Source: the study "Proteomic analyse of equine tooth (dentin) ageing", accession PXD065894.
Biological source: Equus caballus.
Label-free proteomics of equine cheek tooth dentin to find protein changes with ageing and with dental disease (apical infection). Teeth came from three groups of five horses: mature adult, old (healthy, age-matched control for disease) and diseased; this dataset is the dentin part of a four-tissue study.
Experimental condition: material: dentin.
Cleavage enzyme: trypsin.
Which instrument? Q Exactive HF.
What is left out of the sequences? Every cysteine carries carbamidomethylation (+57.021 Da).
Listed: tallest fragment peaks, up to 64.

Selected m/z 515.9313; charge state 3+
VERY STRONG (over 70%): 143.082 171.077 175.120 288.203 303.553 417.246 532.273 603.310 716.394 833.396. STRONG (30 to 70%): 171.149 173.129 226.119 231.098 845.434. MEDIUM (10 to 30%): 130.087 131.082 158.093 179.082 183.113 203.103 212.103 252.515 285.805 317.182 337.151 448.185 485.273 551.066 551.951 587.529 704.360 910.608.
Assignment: VTEENKELAN(deam)ELR
Posterior probability: 0.99
Modified residues: deamidation on N10; Calculated mass: 1544.7682 Da; Error: +2.5 ppm; Bond coverage: 7 of 12; Observed mass: 1544.772 Da
Labelled peaks: 158.093 y1-NH3+ | 173.129 a2+ | 175.120 y1+ | 183.113 b2-H2O+ | 203.103 internal-TE-CO | 231.098 internal-TE | 288.203 y2+ | 417.246 y3+ | 485.273 internal-NKEL | 532.273 y4+ | 603.310 y5+ | 716.394 y6+ | 845.434 y7+